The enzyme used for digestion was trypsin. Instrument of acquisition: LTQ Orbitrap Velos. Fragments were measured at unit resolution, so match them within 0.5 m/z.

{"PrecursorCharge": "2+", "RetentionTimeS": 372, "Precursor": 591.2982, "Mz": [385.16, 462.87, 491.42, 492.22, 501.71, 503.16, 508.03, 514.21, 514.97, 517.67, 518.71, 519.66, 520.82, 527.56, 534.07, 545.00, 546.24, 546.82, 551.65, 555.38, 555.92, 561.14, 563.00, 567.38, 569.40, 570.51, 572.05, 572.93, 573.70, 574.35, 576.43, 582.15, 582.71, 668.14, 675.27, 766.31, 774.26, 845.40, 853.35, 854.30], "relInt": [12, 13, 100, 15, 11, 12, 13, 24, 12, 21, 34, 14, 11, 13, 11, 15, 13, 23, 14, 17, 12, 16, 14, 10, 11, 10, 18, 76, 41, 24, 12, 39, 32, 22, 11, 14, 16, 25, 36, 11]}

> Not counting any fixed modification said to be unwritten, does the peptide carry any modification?
None to report.

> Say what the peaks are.
385.16	y3
514.21	y4
766.31	y6
853.35	y7
491.42	y8 2+
555.92	y9 2+
668.14	b6
582.15	precursor-H2O 2+
854.30	y7 isotope

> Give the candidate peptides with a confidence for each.
  AEKSHDELPR: 99%

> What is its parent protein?
Apolipoprotein B-100 (APOB, P04114), residues 3235 to 3244.

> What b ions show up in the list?
b6.

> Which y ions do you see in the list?
y3, y4, y6, y7, y8 and y9.

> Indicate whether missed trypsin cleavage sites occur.
1 left uncut: after K3.